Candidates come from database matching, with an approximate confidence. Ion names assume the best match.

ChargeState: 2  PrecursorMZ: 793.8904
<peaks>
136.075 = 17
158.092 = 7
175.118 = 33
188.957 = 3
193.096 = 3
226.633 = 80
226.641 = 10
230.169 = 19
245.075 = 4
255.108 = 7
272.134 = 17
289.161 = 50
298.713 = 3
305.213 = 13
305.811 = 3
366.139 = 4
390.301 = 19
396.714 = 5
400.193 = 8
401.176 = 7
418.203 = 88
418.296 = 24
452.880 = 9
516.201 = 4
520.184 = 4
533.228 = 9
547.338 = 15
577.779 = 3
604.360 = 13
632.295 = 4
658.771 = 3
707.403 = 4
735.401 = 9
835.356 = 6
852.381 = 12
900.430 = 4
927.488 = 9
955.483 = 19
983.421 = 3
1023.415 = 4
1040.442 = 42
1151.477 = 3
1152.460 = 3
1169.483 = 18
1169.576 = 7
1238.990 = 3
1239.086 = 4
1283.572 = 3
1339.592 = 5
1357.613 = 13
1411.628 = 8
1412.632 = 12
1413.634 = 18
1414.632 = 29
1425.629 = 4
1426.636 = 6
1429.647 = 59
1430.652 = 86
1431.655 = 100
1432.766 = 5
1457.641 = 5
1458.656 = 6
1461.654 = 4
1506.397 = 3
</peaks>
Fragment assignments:
* 136.075 = imm. Y
* 158.092 = y1-NH3
* 175.118 = y1
* 245.075 = internal-DE
* 272.134 = y2-NH3
* 289.161 = y2
* 305.213 = cleaved tag
* 390.301 = a1
* 400.193 = y3-H2O
* 401.176 = y3-NH3
* 418.203 = y3
* 418.296 = b1
* 516.201 = y4-NH3
* 533.228 = y4
* 547.338 = b2
* 604.360 = b3
* 632.295 = y5
* 707.403 = a4
* 735.401 = b4
* 835.356 = y7-NH3
* 852.381 = y7
* 927.488 = a6
* 955.483 = b6
* 983.421 = y8
* 1023.415 = y9-NH3
* 1040.442 = y9
* 1151.477 = y10-H2O
* 1152.460 = y10-NH3
* 1169.483 = y10
* 1169.576 = b8
Sequences that fit:
* (+304.21)-IEGMGYVDENR, probability 99%
PTMs: a TMTpro tag on the N-terminus
Theoretical neutral mass: 1585.7731 Da
Explained intensity: 47%
Bond coverage: 9 of 10
Source protein: Microtubule-associated protein (Map4, A0A0G2JFH2)
Precursor neutral mass: 1585.766 Da
Order not shown by the fragments: G5-Y6

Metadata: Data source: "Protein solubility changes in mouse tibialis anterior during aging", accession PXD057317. Species of origin: Mus musculus. The study examines age-related changes in protein solubility (the insoluble proteome) in mouse tibialis anterior muscle. Soluble and insoluble tissue fractions from mice of different ages were labelled with 18-plex TMT, pooled, and fractionated before LC-MS/MS. Recorded for this sample: material: tibialis anterior muscle; fraction: 54. Cleaved with trypsin. MS/MS on Orbitrap Exploris 480, fragmentation by HCD.